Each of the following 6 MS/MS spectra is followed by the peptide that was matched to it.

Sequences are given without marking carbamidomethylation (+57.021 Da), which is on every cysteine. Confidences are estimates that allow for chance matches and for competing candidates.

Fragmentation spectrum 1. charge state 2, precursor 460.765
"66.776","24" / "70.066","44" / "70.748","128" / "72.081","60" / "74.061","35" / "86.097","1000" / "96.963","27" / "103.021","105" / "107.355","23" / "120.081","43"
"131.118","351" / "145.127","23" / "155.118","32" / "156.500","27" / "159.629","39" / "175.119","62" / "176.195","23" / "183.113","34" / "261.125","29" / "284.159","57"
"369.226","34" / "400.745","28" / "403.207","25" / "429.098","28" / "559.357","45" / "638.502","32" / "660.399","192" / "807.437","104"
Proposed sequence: M[Oxidation]LTASLLR
Confidence: 90%
Mods: oxidation on M1 | Formula: C39H73N11O12S
Peak assignments: Imm-L/I (86.10); y6 (660.40); y1 (175.12); y5 (559.36); Imm-T (74.06); b2 (261.13)

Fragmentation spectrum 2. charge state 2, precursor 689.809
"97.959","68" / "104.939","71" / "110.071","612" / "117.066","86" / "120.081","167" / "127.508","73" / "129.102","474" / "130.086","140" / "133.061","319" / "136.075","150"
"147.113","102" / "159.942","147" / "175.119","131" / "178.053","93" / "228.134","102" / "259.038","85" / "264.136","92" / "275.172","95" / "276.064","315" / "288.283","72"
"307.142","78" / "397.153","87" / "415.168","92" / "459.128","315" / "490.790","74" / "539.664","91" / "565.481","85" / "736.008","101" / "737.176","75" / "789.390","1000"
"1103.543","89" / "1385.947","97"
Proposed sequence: DCNSLPGGLGTCK
Confidence: 90%
Mods: only the fixed ones | Formula: C54H91N17O21S2
Peak assignments: y8 (789.39); y1-H2O (129.10); b4-H2O (459.13); b2 (276.06); y1-NH3 (130.09); y1 (147.11); internal GGL (228.13); y11 (1103.54); y2 (307.14)

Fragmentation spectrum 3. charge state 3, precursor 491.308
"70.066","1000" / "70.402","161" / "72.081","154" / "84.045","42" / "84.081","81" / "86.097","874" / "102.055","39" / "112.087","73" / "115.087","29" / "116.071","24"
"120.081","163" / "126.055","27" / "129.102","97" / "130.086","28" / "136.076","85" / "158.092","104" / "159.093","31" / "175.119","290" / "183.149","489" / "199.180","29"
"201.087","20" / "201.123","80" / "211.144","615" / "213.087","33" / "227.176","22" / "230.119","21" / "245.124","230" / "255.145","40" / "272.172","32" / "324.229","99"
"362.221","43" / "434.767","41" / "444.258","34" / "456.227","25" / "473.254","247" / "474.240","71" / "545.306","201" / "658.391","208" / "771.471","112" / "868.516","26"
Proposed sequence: LPPLPAVERVKPR
Confidence: 90%
Mods: none | Formula: C68H118N20O16
Peak assignments: Imm-P (70.07); Imm-L/I (86.10); b2 (211.14); a2 (183.15); y1 (175.12); Imm-V (72.08); y1-NH3 (158.09); Imm-K-NH3 (84.08); Imm-R-NH3 (112.09); Imm-E-H2O (84.05); y2-NH3 (255.15); Imm-E (102.06); y2 (272.17)

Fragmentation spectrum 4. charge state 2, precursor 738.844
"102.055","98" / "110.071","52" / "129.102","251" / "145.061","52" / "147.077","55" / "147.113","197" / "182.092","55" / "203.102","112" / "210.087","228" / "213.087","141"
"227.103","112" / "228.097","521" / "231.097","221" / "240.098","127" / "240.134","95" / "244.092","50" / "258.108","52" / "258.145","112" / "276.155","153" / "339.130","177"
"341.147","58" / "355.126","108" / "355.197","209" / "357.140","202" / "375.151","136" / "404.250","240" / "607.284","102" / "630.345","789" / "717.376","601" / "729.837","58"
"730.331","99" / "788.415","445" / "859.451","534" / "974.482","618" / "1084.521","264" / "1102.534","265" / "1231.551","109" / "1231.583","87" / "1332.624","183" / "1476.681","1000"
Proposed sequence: GSTEQDAASPEKEK
Confidence: 99%
Mods: none | Formula: C59H97N17O27
Peak assignments: prec (1476.68); y5 (630.35); y9 (974.48); y6 (717.38); y8 (859.45); b3-H2O (228.10); y7 (788.42); y10 (1102.53); y10-H2O (1084.52); y1-H2O (129.10); y3 (404.25); internal TE (231.10); internal PEK (355.20); b4-H2O (357.14); y1 (147.11); y12 (1332.62); y2 (276.16); internal TE-H2O (213.09); b4 (375.15); internal EQ-H2O (240.10); internal TE-CO (203.10); y2-H2O (258.15); internal PE (227.10); y11-H2O++ (607.28); prec-NH3++ (730.33); Imm-E (102.06); y11 (1231.58); prec-H2O++ (729.84); internal EQ (258.11); b2 (145.06); internal QD (244.09)

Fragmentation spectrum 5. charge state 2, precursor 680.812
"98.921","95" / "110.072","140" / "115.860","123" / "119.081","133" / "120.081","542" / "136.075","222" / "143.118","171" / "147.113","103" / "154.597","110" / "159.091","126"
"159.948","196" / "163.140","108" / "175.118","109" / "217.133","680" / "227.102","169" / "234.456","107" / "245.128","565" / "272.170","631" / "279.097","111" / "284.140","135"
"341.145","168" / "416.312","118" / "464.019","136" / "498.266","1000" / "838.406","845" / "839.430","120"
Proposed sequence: YDPFPAGDPEPR
Confidence: 90%
Mods: none | Formula: C62H85N15O20
Peak assignments: y4 (498.27); y8 (838.41); internal PF-CO (217.13); y2 (272.17); internal PF (245.13); Imm-F (120.08); Imm-Y (136.08); internal PE (227.10); internal PAGD (341.15); b2 (279.10); y1 (175.12)

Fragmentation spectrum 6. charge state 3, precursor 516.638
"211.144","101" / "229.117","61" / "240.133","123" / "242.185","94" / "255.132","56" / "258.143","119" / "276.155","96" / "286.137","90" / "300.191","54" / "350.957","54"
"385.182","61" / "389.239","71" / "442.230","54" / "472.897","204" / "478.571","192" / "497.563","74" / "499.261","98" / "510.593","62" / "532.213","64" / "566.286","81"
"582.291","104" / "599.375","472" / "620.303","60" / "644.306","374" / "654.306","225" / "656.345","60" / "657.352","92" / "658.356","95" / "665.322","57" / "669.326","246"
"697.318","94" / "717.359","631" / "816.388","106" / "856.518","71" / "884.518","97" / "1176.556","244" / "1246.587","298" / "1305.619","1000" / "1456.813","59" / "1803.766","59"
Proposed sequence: VTIDARHRLPLEK
Confidence: 90%
Mods: none | Formula: C68H118N22O19
Peak assignments: y5 (599.38); y2-H2O (258.14); y2 (276.16); y3 (389.24); y5++ (300.19)

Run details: The origin of the sample is Homo sapiens. CSF 50 ul, RapigestSF denaturation, DTT reduction, IAM alkylation, overnight trypsin digestion, desalting; nanoLC (EASY-nLC 1000) Q Exactive Plus, 120 min gradient, DDA HCD. Proteins were digested with trypsin. Multiply charged fragments may be listed at their singly charged m/z, since the data were charge-deconvoluted.